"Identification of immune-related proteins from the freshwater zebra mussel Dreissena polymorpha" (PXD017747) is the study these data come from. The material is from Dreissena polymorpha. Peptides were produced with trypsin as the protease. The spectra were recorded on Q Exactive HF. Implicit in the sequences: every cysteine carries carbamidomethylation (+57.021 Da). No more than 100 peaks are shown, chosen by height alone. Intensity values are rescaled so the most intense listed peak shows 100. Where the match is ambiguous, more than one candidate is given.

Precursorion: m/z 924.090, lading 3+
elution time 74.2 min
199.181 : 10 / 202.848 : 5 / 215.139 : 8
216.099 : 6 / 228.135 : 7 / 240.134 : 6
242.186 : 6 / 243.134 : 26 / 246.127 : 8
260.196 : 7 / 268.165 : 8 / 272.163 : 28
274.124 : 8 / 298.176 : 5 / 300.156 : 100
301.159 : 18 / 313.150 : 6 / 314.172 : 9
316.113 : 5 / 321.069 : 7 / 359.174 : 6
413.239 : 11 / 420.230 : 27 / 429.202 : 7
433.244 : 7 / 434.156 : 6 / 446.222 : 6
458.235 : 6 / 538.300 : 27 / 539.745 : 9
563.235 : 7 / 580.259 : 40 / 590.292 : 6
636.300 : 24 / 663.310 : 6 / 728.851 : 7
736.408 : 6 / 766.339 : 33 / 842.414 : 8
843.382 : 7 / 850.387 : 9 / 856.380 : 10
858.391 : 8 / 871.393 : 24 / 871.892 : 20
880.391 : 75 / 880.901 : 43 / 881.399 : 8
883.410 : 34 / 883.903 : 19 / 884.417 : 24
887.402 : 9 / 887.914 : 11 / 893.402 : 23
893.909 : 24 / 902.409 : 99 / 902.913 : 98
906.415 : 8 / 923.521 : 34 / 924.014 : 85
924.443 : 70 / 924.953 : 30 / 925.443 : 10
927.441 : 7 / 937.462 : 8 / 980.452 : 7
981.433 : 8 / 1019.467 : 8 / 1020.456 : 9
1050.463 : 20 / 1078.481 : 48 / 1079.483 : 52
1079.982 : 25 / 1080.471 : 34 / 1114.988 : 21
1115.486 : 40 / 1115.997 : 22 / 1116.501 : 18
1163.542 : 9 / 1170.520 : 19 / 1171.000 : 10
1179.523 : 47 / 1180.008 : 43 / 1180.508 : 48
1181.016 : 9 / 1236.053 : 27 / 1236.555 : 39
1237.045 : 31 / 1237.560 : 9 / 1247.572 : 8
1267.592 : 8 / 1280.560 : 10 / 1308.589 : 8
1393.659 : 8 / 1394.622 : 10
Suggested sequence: DAIIEAYNDVRSDETPTNWCCLK, probability 99%
PTMs: only the fixed ones
Matched intensity: 45%
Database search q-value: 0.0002
Protein match: Coactosin-like protein (DPMN_170267, A0A9D4DYX7)
Residues: 8-30
Organism: Dreissena polymorpha
Neutral mass: 2769.248 Da
Order not shown by the fragments: D1-I3, Y7-D9, V10-D13, L22-K23
Peak annotations:
mz,ion
215.14,int IE-CO
216.10,int TN
242.19,y2-H2O
243.13,int IE
246.13,int CL-CO
260.20,y2
272.16,a3
274.12,int CL
300.16,b3
301.16,b3 13C
313.15,int PTN
314.17,int IEA
321.07,int CC
413.24,b4
420.23,y3
429.20,int ETPT
434.16,int CCL
458.24,int DVRS
539.75,y8²⁺
563.24,y4-NH3
580.26,y4
766.34,y5
880.39,y6
881.40,y6 13C
883.41,y14²⁺
981.43,y7
1078.48,y8
1079.48,y17²⁺
1079.98,y17²⁺ 13C
1114.99,y18²⁺
1115.49,y18²⁺ 13C
1116.00,y18²⁺ 13C2
1116.50,y18²⁺ 13C3
1170.52,y19-H2O²⁺
1171.00,y19-NH3²⁺
1179.52,y9
1236.05,y20²⁺
1236.56,y20²⁺ 13C
1308.59,y10